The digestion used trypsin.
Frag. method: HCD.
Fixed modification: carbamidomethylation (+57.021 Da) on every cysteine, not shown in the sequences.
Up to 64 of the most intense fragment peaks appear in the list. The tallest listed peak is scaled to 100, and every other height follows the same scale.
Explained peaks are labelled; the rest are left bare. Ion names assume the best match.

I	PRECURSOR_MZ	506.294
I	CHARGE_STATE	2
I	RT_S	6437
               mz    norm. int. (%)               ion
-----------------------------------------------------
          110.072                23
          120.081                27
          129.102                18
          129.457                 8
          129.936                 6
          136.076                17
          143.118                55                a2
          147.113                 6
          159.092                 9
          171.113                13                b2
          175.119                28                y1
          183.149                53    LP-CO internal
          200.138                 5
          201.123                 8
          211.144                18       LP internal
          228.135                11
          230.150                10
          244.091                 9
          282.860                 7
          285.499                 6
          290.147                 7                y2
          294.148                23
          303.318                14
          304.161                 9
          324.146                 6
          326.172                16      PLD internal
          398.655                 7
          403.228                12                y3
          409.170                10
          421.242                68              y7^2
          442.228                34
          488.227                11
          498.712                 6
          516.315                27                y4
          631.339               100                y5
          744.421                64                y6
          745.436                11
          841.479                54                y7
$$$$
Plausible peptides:
  GLPLDLLDR	95%
Mods: none
Elemental formula: C45H78N12O14
Monoisotopic mass: 1010.5760 Da
Bond coverage: 7 of 8
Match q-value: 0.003
Termini: one end was not made by the enzyme
Order not shown by the fragments: G1-L2